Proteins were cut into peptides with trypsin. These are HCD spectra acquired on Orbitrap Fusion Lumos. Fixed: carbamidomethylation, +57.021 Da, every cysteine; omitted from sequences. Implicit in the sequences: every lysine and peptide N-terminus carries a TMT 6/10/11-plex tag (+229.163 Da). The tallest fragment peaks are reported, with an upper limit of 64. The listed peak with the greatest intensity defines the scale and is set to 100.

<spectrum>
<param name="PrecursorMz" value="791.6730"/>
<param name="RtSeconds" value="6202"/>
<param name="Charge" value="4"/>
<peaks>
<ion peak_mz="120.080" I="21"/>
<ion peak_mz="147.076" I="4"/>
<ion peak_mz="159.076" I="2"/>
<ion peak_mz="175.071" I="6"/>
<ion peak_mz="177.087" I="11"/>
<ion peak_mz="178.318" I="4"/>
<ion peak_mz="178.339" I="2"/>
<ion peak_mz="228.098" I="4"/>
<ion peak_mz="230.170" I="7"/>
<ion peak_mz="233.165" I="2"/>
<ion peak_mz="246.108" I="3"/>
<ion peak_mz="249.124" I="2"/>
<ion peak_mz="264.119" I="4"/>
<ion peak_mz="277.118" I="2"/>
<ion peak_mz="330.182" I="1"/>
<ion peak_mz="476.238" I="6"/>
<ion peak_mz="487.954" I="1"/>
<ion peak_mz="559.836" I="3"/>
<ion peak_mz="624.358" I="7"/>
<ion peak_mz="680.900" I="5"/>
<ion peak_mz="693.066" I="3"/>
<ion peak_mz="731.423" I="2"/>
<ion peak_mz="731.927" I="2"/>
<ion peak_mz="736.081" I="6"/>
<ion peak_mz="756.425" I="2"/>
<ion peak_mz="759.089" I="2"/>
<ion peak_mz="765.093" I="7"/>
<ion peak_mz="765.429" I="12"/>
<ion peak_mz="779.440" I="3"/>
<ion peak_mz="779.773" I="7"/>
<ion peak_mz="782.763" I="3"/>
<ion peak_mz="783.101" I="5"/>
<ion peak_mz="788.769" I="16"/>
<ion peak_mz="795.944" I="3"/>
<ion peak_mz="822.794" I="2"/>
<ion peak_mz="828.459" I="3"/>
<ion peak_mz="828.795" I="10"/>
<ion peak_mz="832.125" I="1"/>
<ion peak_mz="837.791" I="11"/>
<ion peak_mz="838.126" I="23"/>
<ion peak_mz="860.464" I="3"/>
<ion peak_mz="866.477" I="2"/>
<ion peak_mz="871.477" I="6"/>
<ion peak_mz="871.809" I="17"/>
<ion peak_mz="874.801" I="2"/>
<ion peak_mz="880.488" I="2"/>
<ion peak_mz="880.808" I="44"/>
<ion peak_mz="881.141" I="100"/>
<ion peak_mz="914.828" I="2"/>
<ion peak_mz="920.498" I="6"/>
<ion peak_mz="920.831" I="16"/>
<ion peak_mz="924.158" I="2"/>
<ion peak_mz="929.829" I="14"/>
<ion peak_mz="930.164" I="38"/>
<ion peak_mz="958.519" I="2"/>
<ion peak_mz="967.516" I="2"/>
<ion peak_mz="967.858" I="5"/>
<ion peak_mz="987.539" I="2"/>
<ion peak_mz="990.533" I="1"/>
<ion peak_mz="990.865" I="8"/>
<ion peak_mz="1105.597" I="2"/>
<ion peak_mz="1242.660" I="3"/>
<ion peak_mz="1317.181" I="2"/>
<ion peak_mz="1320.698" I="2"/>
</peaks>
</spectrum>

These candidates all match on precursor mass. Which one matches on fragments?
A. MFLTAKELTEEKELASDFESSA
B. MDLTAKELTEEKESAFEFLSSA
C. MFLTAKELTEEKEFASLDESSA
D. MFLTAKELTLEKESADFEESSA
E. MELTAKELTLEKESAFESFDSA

Chosen: B (MDLTAKELTEEKESAFEFLSSA). A count of matched b and y ions gives 3 for A, 18 for B, 3 for C, 3 for D and 1 for E.

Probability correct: 99%
Annotation: 177.087 is y2, 264.119 is y3, 476.238 is b2, 559.836 is b6++, 624.358 is b7++, 680.900 is b8++, 731.423 is b9++, 795.944 is b10++, 860.464 is b11++, 693.066 is b12+++, 736.081 is b13+++, 765.093 is b14+++, 788.769 is b15+++, 837.791 is b16+++, 1320.698 is b17++, 880.808 is b17+++, 929.829 is b18+++, 967.516 is b19+++, 159.076 is y2-H2O, 246.108 is y3-H2O, 120.080 is imm F, 230.170 is intact tag, 731.927 is b9++ M+1, 765.429 is b14+++ M+1, 838.126 is b16+++ M+1, 881.141 is b17+++ M+1, 930.164 is b18+++ M+1, 967.858 is b19+++ M+1